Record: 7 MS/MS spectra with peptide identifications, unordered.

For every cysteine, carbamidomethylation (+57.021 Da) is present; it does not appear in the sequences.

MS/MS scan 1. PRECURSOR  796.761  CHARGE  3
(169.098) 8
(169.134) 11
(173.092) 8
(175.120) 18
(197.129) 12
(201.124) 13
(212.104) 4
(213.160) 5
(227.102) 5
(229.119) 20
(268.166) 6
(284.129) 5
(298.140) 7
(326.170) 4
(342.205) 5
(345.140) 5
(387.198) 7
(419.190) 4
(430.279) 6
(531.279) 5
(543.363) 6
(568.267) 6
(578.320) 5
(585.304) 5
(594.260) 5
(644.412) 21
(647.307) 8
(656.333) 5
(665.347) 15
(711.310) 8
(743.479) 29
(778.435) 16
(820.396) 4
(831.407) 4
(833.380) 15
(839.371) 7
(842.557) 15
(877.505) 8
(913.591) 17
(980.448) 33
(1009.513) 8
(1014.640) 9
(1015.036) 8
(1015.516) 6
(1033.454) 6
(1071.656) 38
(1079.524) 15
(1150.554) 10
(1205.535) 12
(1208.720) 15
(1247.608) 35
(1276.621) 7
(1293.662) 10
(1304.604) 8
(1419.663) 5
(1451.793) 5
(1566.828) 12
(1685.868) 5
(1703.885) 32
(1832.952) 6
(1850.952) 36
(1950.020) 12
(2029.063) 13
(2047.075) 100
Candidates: {"LDIPVFHDDQHGTAVVTLAALR": 0.99}
Modifications: none
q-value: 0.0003
Species: Streptomyces rimosus
Residues the ladder does not order: L1-D2, D9-Q10, A20-L21
Fragment assignments:
175.12,y1
430.28,y4
543.36,y5
644.41,y6
743.48,y7
842.56,y8
913.59,y9
1014.64,y10
1071.66,y11
1208.72,y12
1451.79,y14
1566.83,y15
1703.89,y16
1850.95,y17
1950.02,y18
2047.08,y19
229.12,b2
342.21,b3
1015.52,b19^2
1685.87,y16-H2O
1832.95,y17-H2O
2029.06,y19-H2O
1015.04,y19-H2O^2
201.12,a2
169.13,internal-PV-CO
173.09,internal-TA
197.13,internal-PV
326.17,internal-DIP
711.31,internal-PVFHDD

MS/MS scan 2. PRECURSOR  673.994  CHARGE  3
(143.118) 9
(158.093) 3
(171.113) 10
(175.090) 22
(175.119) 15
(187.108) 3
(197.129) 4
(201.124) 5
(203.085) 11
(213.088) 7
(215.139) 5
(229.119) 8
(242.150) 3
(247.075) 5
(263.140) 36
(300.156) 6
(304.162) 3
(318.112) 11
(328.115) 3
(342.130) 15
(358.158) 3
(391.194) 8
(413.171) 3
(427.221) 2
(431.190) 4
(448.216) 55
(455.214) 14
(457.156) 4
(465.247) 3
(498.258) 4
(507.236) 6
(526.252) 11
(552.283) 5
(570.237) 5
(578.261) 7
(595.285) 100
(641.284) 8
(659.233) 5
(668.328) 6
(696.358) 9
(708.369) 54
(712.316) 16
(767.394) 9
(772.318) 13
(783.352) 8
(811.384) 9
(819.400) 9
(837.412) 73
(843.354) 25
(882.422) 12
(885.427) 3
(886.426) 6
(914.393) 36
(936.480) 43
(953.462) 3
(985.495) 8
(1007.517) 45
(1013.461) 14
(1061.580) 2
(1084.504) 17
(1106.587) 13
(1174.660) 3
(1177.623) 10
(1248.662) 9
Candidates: {"AMDPDELAAVAVEIFGSER": 0.99}
Modifications: none
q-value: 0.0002
Species: Streptomyces rimosus
Residues the ladder does not order: A1-M2, P4-E6
Fragment assignments:
175.12,y1
304.16,y2
391.19,y3
448.22,y4
595.29,y5
708.37,y6
837.41,y7
936.48,y8
1007.52,y9
1106.59,y10
1177.62,y11
1248.66,y12
203.09,b2
318.11,b3
659.23,b6
772.32,b7
843.35,b8
914.39,b9
1013.46,b10
1084.50,b11
158.09,y1-NH3
431.19,y4-NH3
578.26,y5-NH3
819.40,y7-H2O
175.09,a2
143.12,internal-AV-CO
171.11,internal-AV
201.12,internal-VE-CO
213.09,internal-DP
229.12,internal-VE
242.15,internal-AAV
247.08,internal-MD
300.16,internal-AVE
328.12,internal-DPD
342.13,internal-PDE
455.21,internal-PDEL
457.16,internal-DPDE
526.25,internal-PDELA

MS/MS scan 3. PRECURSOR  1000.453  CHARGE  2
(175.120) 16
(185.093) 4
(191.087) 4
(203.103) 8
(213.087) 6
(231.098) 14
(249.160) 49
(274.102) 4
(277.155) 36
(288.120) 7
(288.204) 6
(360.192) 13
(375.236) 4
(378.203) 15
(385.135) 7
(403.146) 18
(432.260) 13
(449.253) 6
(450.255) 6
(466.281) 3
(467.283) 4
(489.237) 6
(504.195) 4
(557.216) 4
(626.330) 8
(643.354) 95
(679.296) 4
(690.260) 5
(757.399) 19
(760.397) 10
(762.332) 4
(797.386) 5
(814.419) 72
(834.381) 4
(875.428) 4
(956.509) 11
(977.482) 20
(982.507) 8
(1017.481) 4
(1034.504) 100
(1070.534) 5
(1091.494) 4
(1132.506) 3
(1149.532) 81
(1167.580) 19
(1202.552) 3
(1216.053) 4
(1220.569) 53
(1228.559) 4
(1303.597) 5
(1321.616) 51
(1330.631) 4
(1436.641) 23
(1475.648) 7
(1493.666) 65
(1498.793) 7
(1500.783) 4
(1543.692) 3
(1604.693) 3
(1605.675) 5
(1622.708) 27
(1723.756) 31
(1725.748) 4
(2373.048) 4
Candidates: {"YLTEGDTADGYGNPNGSLR": 0.99}
Modifications: none
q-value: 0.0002
Species: Streptomyces rimosus
Residues the ladder does not order: Y1-L2, P14-N15
Fragment assignments:
175.12,y1
288.20,y2
375.24,y3
432.26,y4
643.35,y6
757.40,y7
814.42,y8
977.48,y9
1034.50,y10
1149.53,y11
1220.57,y12
1321.62,y13
1436.64,y14
1493.67,y15
1622.71,y16
1723.76,y17
277.16,b2
378.20,b3
679.30,b6
626.33,y6-NH3
797.39,y8-NH3
1017.48,y10-NH3
1132.51,y11-NH3
1202.55,y12-H2O
1303.60,y13-H2O
1475.65,y15-H2O
1604.69,y16-H2O
1605.68,y16-NH3
360.19,b3-H2O
762.33,b7-H2O
249.16,a2
203.10,internal-TE-CO
213.09,internal-TE-H2O
231.10,internal-TE
274.10,internal-GDT
288.12,internal-TEG
403.15,internal-TEGD

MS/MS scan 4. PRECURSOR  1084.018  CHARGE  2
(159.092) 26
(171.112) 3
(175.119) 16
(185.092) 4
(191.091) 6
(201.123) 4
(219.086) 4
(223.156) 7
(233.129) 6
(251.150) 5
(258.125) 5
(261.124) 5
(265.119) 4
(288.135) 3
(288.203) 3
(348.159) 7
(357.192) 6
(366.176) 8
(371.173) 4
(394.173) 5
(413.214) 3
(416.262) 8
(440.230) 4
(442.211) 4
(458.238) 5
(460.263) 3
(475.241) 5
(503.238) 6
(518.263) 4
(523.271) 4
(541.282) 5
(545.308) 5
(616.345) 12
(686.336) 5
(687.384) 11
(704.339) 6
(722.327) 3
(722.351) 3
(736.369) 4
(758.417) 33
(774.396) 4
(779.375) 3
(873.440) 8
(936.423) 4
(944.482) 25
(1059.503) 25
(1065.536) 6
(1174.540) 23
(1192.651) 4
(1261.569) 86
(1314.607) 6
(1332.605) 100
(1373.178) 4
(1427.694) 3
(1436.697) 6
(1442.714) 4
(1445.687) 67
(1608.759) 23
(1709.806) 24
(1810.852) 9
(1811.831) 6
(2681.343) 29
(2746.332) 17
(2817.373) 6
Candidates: {"VAWTTYLASDDADAAAEQIR": 0.99}
Modifications: none
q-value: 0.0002
Species: Streptomyces rimosus
Residues the ladder does not order: V1-A2
Fragment assignments:
175.12,y1
288.20,y2
416.26,y3
545.31,y4
616.35,y5
687.38,y6
758.42,y7
873.44,y8
944.48,y9
1059.50,y10
1174.54,y11
1261.57,y12
1332.61,y13
1445.69,y14
1608.76,y15
1709.81,y16
1810.85,y17
171.11,b2
357.19,b3
458.24,b4
722.35,b6
1314.61,y13-H2O
1427.69,y14-H2O
440.23,b4-H2O
541.28,b5-H2O
704.34,b6-H2O
258.13,internal-AW
265.12,internal-TY
288.14,internal-WT
159.09,imm(W)

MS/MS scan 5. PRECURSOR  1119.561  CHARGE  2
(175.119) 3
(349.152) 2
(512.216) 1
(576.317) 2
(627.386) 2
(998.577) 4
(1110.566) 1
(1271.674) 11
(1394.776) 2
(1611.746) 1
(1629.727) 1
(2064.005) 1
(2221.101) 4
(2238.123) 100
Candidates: {"GYQYLQVDASDQSRPILER": 0.90}
Modifications: none
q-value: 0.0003
Species: Streptomyces rimosus
Residues the ladder does not order: G1-Q3, L5-D8, A9-D11, Q12-R14, P15-E18
Fragment assignments:
175.12,y1
627.39,y5
998.58,y8
1271.67,y11
349.15,b3
512.22,b4
1611.75,b14
2064.01,b18
1110.57,precursor-H2O^2
2238.12,precursor

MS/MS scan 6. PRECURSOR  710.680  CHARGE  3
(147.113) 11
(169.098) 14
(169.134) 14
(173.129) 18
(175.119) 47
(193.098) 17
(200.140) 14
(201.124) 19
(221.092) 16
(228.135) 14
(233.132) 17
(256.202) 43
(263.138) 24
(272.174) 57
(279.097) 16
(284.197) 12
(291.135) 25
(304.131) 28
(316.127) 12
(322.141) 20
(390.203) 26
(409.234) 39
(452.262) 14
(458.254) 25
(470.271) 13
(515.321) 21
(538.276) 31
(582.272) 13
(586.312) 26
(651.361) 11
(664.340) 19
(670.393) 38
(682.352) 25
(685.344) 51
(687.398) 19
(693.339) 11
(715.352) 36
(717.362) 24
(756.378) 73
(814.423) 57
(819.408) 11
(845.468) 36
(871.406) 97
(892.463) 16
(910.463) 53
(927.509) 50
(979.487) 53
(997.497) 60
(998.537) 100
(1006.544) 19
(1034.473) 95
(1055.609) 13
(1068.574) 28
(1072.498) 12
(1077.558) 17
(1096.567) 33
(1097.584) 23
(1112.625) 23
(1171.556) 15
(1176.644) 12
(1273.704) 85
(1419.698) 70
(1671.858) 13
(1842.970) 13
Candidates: {"EALRPDIDSVYDAFEHPR": 0.99}
Modifications: none
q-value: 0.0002
Species: Streptomyces rimosus
Residues the ladder does not order: E1-R4, P5-D6, I7-D8
Fragment assignments:
175.12,y1
272.17,y2
409.23,y3
538.28,y4
685.34,y5
756.38,y6
871.41,y7
1034.47,y8
470.27,b4
682.35,b6
910.46,b8
997.50,b9
1096.57,b10
452.26,b4-H2O
664.34,b6-H2O
892.46,b8-H2O
979.49,b9-H2O
1068.57,a10

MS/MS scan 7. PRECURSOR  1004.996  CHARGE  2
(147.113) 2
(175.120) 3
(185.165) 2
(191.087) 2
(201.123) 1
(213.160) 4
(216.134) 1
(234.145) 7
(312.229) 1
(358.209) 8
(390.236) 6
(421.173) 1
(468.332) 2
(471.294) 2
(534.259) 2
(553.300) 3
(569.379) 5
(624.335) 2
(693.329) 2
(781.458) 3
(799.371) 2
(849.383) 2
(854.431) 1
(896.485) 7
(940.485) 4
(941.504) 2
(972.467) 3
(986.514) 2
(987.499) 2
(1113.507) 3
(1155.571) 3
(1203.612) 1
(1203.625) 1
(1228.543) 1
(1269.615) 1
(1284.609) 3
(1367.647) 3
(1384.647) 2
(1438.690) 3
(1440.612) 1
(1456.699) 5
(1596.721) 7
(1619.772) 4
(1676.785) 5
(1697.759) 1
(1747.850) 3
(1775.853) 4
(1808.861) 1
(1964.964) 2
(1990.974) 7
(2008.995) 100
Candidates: {"VIVTPDDGSDETAYGVSKR": 0.90}
Modifications: none
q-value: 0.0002
Species: Streptomyces rimosus
Residues the ladder does not order: V1-I2, P5-D6, G8-V16, S17-K18
Fragment assignments:
175.12,y1
1269.62,y12
1384.65,y13
1596.72,y15
1697.76,y16
849.38,y16^2
213.16,b2
312.23,b3
1619.77,b16
185.17,a2
2009.00,precursor

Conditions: In terms of species, the sample is from Streptomyces rimosus subsp. rimosus. Protein cleavage by trypsin. Acquisition was done on Q Exactive HF. Multiply charged fragments may be listed at their singly charged m/z, since the data were charge-deconvoluted.